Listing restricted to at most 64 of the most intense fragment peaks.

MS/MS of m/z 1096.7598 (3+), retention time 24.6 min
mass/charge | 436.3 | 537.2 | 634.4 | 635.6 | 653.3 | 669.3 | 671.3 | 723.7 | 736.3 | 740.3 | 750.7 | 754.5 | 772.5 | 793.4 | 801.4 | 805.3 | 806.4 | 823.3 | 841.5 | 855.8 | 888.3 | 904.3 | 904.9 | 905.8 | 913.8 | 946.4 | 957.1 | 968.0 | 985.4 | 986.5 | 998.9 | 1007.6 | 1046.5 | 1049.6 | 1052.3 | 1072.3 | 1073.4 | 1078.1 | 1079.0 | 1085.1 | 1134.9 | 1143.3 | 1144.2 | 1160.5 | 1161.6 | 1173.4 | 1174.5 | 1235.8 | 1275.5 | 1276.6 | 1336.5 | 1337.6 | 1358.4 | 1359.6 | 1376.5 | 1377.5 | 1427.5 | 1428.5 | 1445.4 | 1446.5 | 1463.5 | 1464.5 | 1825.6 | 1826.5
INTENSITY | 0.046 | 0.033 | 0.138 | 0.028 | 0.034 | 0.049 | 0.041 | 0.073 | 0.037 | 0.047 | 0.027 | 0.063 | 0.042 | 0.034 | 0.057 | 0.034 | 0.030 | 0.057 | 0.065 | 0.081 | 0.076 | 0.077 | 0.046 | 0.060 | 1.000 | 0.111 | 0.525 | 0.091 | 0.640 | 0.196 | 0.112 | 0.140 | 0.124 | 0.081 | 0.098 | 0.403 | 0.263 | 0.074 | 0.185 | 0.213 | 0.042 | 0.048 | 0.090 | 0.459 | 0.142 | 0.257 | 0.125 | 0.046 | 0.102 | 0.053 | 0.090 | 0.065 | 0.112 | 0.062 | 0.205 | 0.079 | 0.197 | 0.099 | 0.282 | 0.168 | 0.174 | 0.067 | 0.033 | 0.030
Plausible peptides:
1) [TMT6plex]-S[Phospho]GSM[Oxidation]EEDVDTSPGGDYYTSPSS[Phospho]PTSSSR (confidence 45%)
2) [TMT6plex]-SGS[Phospho]M[Oxidation]EEDVDTSPGGDYYTSPSS[Phospho]PTSSSR (confidence 45%)
Organism: Homo sapiens
Precursor neutral mass: 3287.258 Da
Annotation, assuming the first: 537.2 (y5), 634.4 (y6), 801.4 (y7), 855.8 (y16-H2O^2+), 888.3 (y8), 913.8 (y17^2+), 946.4 (b6), 957.1 (y18^2+), 968.0 (b16-H2O^2+), 985.4 (y9), 986.5 (y9 isotope), 1007.6 (y19^2+), 1049.6 (b17-H2O^2+), 1072.3 (y10), 1073.4 (y10 isotope), 1160.5 (b8), 1161.6 (b8 isotope), 1173.4 (y11), 1174.5 (y11 isotope), 1275.5 (b9), 1276.6 (b9 isotope), 1336.5 (y12), 1337.6 (y12 isotope), 1358.4 (b10-H2O), 1359.6 (b10-H2O isotope), 1376.5 (b10 or b23^2+), 1427.5 (b24^2+), 1445.4 (b11-H2O), 1446.5 (b11-H2O isotope), 1463.5 (b11), 1464.5 (b11 isotope), 1825.6 (y17), 1826.5 (y17 isotope)

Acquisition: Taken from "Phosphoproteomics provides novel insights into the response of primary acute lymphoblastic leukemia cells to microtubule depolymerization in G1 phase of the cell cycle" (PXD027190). Sample organism: Homo sapiens. Conditions of this sample: strain: ALL-5 primary acute lymphoblastic leukemia cells; material: cells (G1 phase, elutriated); health: acute lymphoblastic leukemia; medium: Iscove's Modified Dulbecco's Medium with supplements; extract: phosphopeptide enriched (TiO2 and Fe-NTA). Protein cleavage by trypsin. Data were collected on Orbitrap Fusion Lumos. Fragments were measured at unit resolution, so match them within 0.5 m/z.